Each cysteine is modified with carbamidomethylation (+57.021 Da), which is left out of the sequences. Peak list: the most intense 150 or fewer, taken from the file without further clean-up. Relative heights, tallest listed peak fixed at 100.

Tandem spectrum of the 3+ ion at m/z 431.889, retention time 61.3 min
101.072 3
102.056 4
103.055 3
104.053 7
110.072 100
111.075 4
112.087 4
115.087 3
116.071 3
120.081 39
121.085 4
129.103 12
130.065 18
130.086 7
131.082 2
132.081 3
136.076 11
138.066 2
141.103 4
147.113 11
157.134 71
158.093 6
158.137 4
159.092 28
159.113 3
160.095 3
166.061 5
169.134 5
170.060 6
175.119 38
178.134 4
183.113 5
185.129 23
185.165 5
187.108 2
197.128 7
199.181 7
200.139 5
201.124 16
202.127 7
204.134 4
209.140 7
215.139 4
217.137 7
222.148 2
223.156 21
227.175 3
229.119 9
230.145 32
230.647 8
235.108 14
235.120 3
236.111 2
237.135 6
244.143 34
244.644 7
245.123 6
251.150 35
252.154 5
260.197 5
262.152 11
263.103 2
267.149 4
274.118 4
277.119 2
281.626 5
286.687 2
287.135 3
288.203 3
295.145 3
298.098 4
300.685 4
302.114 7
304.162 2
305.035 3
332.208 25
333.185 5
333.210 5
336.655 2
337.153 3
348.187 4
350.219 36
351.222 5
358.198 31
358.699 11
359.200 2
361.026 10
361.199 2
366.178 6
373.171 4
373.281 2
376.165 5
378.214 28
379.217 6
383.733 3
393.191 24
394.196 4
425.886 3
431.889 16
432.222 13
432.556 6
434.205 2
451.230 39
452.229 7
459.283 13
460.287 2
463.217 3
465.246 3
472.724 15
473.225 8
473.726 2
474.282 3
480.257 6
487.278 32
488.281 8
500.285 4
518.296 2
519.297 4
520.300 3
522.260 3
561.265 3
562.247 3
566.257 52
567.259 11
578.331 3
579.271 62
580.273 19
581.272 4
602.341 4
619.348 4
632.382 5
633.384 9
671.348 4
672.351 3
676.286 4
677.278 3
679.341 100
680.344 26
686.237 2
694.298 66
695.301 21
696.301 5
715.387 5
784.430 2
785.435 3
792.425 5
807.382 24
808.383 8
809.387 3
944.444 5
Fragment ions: 175.119 [y1]; 262.152 [y2]; 393.191 [y3]; 579.271 [y4]; 694.298 [y5]; 807.382 [y6]; 944.444 [y7]; 472.724 [y7^2]; 522.260 [y8^2]; 251.150 [b2]; 350.219 [b3]; 487.278 [b4]; 244.143 [b4^2]; 300.685 [b5^2]; 715.387 [b6]; 358.198 [b6^2]; 158.093 [y1-NH3]; 245.123 [y2-NH3]; 376.165 [y3-NH3]; 561.265 [y4-H2O]; 562.247 [y4-NH3]; 281.626 [y4-NH3^2]; 676.286 [y5-H2O]; 677.278 [y5-NH3]; 332.208 [b3-H2O]; 223.156 [a2]; 459.283 [a4]; 425.886 [parent-H2O^3]; 431.889 [parent^3]; 201.124 [internal LD-CO]; 209.140 [internal VH-CO]; 229.119 [internal LD]; 237.135 [internal VH]; 274.118 [internal DW-CO]; 302.114 [internal DW]; 366.178 [internal HLD]; 465.246 [internal VHLD]; 104.053 [imm. M]; 110.072 [imm. H]; 112.087 [imm. R-NH3]; 159.092 [imm. W]; 111.075 [imm. H iso1]; 160.095 [imm. W iso1]; 244.644 [b4^2 iso1]; 252.154 [b2 iso1]; 333.210 [b3-H2O iso1]; 351.222 [b3 iso1]; 358.699 [b6^2 iso1]; 359.200 [b6^2 iso2]; 394.196 [y3 iso1]; 432.222 [parent^3 iso1]; 432.556 [parent^3 iso2]; 460.287 [a4 iso1]; 473.225 [y7^2 iso1]; 473.726 [y7^2 iso2]; 488.281 [b4 iso1]; 580.273 [y4 iso1]; 581.272 [y4 iso2]; 695.301 [y5 iso1]; 696.301 [y5 iso2]; 808.383 [y6 iso1]; 809.387 [y6 iso2]
Proposed sequence: HLVHLDWMSR
Probability: 99%
Elemental formula: C58H88N18O14S | Matched intensity: 53% | Observed mass: 1292.645 Da | Residues whose order the peaks leave open: H1-L2

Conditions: The sample originates from Homo sapiens. Experimental condition: material: bladder tissue; method: LC-MS/MS, Q Exactive HF. For digestion, trypsin was used. Fragmentation by HCD.